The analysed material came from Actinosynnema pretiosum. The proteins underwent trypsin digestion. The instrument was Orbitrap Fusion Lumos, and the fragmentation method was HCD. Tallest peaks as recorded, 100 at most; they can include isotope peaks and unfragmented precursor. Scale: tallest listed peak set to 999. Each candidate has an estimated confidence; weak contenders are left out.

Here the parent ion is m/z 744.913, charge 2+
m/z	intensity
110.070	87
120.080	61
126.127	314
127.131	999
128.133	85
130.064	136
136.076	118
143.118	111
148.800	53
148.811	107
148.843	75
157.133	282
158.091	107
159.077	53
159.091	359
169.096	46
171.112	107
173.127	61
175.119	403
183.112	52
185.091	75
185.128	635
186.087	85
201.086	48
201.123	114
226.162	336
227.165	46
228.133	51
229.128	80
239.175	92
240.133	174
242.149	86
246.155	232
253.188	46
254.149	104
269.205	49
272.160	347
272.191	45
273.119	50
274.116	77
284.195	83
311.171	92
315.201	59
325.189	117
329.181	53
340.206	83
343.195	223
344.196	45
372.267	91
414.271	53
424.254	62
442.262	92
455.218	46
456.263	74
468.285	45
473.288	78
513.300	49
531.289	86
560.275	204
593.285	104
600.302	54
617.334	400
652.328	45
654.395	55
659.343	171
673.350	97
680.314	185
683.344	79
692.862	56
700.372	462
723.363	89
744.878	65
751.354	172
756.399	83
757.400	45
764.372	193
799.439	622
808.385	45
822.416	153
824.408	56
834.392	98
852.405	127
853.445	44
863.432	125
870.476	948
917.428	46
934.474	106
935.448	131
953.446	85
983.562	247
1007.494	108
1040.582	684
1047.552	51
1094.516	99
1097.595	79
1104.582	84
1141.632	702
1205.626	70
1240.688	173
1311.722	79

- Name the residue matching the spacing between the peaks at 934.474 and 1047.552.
  The residue matching the gap of 113.078 is leucine or isoleucine (L/I), residue mass 113.084.

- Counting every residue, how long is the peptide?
  Residue count: 15.

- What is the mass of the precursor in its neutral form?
  By the relation M = (m/z − 1.00728) × 2, M is 1487.811 Da.

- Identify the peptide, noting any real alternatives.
  IAVTGLAVM[Oxidation]GSNLAR [99%]

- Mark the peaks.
  157.133 → a(2)
158.091 → y(1)-NH3
175.119 → y(1)
185.128 → b(2)
229.128 → y(2)-NH3
242.149 → internal GLA
246.155 → y(2)
254.149 → internal AVT-H2O
272.160 → internal AVT
284.195 → b(3)
329.181 → internal AVTG
343.195 → internal TGLA
344.196 → internal TGLA iso1
414.271 → a(5)
424.254 → b(5)-H2O
442.262 → b(5)
456.263 → y(4)-NH3
473.288 → y(4)
600.302 → y(6)-NH3
617.334 → y(6)
700.372 → y(7)-CH4SO
764.372 → y(7)
799.439 → y(8)-CH4SO
863.432 → y(8)
870.476 → y(9)-CH4SO
934.474 → y(9)
983.562 → y(10)-CH4SO
1040.582 → y(11)-CH4SO
1047.552 → y(10)
1104.582 → y(11)
1141.632 → y(12)-CH4SO
1205.626 → y(12)
1240.688 → y(13)-CH4SO

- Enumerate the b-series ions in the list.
  b2, b3 and b5.

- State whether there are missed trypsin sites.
  Count: 0.

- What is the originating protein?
  6-phosphogluconate dehydrogenase, decarboxylating (gndA, A0AA45R321), residues 10 to 24.

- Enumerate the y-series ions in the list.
  y1, y2, y4, y6, y7, y8, y9, y10, y11 and y12.